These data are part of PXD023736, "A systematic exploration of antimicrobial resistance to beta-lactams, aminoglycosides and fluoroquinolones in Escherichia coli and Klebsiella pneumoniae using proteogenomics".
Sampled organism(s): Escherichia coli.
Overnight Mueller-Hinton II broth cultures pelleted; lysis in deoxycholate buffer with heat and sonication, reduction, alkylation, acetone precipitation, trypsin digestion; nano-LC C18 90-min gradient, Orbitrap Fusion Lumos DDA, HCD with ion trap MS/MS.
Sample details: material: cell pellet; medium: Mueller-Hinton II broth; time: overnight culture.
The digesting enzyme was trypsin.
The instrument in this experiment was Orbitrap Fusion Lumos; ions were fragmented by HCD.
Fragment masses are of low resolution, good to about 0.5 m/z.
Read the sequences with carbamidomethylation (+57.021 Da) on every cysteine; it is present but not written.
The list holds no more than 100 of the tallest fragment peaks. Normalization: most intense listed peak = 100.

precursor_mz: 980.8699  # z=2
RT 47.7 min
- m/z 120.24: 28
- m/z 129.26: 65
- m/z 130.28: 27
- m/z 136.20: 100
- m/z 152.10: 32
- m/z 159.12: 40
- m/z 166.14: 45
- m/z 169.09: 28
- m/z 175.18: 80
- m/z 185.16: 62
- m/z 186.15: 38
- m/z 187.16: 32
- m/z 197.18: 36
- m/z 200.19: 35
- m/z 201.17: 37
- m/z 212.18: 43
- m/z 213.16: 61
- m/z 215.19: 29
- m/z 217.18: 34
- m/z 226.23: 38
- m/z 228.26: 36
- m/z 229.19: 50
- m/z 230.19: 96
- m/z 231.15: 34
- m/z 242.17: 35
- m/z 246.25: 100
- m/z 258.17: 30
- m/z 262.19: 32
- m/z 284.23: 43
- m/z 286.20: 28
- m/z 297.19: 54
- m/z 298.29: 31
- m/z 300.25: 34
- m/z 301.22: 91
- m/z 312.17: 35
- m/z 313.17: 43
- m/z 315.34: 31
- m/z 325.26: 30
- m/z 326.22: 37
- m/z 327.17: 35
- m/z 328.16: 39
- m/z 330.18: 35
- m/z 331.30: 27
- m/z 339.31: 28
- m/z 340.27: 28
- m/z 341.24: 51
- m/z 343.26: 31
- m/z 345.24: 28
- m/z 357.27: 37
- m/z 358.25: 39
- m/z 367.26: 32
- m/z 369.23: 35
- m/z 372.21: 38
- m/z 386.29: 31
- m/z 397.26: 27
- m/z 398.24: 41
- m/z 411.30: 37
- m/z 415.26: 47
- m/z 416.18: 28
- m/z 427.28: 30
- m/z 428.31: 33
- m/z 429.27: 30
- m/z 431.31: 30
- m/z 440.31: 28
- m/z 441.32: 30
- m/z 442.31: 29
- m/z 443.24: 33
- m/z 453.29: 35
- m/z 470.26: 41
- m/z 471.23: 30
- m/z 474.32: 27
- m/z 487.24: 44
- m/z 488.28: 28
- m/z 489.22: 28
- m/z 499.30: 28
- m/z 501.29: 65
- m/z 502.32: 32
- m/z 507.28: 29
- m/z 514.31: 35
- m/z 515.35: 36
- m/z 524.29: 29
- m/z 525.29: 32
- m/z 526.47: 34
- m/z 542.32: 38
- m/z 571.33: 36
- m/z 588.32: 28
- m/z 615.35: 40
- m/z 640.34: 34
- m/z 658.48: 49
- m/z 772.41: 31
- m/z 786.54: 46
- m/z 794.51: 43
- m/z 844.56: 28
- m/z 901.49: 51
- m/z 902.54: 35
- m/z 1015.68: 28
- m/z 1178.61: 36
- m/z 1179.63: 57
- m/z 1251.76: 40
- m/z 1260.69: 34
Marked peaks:
230.19	b2
301.22	b3
213.16	b2-NH3
297.19	y2
901.49	y10
166.14	y1
487.24	b5
212.18	b2-H2O
470.26	b5-NH3
372.21	b4
542.32	y5
411.30	y4
902.54	y10 isotope
640.34	b7-NH3
524.29	y5-H2O
844.56	y9
Putative peptide: NDAADLGAAGGM(ox)GGMGGMGGMM(ox) (toss-up, 45%); NDAADLGAAGGM(ox)GGMGGMGGM(ox)M (long shot, 30%); NDAADLGAAGGMGGM(ox)GGMGGM(ox)M (long shot, 5%); another sequence or form (long shot, 20%)
Neutral mass: 1959.725 Da